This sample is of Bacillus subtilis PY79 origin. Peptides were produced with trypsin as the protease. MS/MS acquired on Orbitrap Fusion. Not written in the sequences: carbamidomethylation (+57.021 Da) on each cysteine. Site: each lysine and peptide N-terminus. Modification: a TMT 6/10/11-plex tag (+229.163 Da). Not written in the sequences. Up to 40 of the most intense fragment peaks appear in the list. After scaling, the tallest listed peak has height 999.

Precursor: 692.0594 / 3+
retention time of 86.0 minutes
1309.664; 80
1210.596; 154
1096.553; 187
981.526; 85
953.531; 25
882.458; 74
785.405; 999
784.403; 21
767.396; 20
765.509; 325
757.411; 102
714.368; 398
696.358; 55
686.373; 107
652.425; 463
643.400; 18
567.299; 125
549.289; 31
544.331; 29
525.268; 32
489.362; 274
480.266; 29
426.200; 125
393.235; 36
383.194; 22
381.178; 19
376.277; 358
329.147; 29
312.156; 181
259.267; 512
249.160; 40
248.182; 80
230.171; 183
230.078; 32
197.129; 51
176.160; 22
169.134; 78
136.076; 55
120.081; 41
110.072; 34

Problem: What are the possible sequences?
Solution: YSSFAPVN(deam)NVIYIK [0.90]; YSSFAPVNN(deam)VIYIK [0.05]
The site of the modification is ambiguous.

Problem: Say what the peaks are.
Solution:
m/z 120.081: imm F
m/z 136.076: imm Y
m/z 169.134: PV-28 internal
m/z 197.129: PV internal
m/z 230.078: N(deam)N internal
m/z 230.171: intact tag
m/z 312.156: PVN(deam) internal
m/z 329.147: VN(deam)N internal
m/z 376.277: y1
m/z 383.194: APVN(deam) internal
m/z 393.235: b1
m/z 426.200: PVN(deam)N internal
m/z 480.266: b2
m/z 489.362: y2
m/z 525.268: PVN(deam)NV internal
m/z 549.289: b3-18
m/z 567.299: b3
m/z 652.425: y3
m/z 686.373: a4
m/z 696.358: b4-18
m/z 714.368: b4
m/z 757.411: a5
m/z 765.509: y4
m/z 767.396: b5-18
m/z 785.405: b5
m/z 882.458: b6
m/z 953.531: a7
m/z 981.526: b7
m/z 1096.553: b8
m/z 1210.596: b9
m/z 1309.664: b10

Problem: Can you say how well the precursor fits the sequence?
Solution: The deviation from the calculated m/z of 692.0590 is +0.6 ppm.

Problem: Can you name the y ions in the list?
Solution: y1, y2, y3 and y4.

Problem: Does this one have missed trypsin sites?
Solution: Count: 0.